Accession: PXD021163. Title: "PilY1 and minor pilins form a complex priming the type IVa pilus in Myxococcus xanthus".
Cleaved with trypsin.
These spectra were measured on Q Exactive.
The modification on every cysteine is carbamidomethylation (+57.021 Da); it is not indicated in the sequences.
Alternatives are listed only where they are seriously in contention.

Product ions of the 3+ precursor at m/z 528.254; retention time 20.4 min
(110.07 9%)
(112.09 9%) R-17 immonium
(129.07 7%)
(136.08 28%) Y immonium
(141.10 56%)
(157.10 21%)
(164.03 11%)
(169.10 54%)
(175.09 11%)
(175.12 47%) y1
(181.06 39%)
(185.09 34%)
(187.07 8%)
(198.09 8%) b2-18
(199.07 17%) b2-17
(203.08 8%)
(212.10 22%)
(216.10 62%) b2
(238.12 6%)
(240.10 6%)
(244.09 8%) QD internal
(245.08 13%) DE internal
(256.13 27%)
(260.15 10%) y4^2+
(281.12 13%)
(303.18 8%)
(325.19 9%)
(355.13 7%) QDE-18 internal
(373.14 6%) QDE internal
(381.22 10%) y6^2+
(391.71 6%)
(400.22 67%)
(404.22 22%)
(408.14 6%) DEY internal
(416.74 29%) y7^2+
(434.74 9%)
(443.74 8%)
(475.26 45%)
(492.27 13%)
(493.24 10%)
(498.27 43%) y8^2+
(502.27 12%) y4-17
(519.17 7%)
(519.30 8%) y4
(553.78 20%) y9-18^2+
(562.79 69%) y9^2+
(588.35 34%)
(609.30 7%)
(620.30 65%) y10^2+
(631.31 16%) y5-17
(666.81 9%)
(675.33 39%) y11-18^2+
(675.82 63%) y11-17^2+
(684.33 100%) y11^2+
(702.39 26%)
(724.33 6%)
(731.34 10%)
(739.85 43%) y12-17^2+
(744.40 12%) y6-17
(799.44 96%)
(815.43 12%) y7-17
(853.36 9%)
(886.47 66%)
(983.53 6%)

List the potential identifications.
1. SQQDEYALESTRR - confident, 99%

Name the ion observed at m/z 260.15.
The peak at m/z 260.15 belongs to y4^2+, i.e. the last 4 residues (STRR), charge 2+.